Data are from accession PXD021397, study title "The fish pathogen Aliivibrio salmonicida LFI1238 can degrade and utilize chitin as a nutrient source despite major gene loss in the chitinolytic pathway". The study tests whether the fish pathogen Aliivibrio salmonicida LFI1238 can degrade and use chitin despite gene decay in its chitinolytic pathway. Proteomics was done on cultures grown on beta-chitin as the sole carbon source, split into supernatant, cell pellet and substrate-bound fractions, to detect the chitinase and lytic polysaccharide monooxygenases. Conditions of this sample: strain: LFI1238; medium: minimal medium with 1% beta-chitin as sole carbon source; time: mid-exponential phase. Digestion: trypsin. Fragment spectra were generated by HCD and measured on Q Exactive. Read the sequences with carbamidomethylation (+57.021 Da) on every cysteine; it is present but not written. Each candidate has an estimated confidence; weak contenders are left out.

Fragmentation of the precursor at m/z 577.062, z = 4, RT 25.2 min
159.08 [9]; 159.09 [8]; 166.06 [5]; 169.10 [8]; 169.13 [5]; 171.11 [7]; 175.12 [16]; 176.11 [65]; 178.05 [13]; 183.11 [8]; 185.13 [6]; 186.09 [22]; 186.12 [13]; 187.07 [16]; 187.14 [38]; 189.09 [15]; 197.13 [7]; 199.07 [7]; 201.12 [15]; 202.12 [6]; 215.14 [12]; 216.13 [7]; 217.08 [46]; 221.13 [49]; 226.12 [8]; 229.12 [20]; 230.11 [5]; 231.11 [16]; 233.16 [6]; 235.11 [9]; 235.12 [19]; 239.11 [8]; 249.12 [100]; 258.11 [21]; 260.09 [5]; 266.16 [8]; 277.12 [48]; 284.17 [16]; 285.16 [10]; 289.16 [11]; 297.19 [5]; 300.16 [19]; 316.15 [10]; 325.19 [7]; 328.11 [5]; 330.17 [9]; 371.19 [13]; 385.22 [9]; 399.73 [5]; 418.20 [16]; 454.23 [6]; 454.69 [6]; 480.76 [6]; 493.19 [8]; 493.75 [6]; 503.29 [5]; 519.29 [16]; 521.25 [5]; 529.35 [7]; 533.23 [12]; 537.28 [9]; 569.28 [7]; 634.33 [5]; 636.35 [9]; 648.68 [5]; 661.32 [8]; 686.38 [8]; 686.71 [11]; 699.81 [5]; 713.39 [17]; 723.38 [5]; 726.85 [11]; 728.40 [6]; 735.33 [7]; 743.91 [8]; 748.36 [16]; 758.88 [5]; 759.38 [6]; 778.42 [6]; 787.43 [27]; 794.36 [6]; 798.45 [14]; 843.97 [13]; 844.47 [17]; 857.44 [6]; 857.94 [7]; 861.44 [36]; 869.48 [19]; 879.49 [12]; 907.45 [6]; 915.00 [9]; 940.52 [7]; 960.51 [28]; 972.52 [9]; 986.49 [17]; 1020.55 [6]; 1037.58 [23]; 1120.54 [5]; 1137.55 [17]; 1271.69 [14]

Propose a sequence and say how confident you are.
FTLDAALSSKPHPAGVGSALTHK
Reliability: 99%
Other candidates: -

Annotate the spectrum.
249.12  b2
221.13  a2
787.43  y16(2+)
1037.58  y11
258.11  int(DAA)
300.16  int(LDA)
869.48  y9
713.39  y7
844.47  y17(2+) isotope
231.11  b2-H2O
519.29  y11(2+)
284.17  y2
1271.69  y13
843.97  y17(2+)
371.19  int(LDAA)
879.49  y18(2+)
686.71  y21(3+) isotope
285.16  int(AGVG)
330.17  int(TLD)
636.35  y13(2+)
385.22  y3
972.52  y20(2+)
915.00  y19(2+)
266.16  y2-H2O
743.91  y15(2+)
686.38  y21(3+)
226.12  int(PAG)
940.52  y10
325.19  int(PAGV)
778.42  y16-H2O(2+)
1020.55  y11-NH3
648.68  y20(3+)

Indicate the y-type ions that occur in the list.
y2, y3, y7, y9, y10, y11, y13, y15, y16, y17, y18, y19, y20 and y21.

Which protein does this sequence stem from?
Glutamate--cysteine ligase (gshA, B6EGB3), residues 32 to 54.

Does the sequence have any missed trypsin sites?
It has none.

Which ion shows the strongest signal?
Ion: b2. m/z: 249.12. Corresponds to the first 2 residues (FT), charge 1+.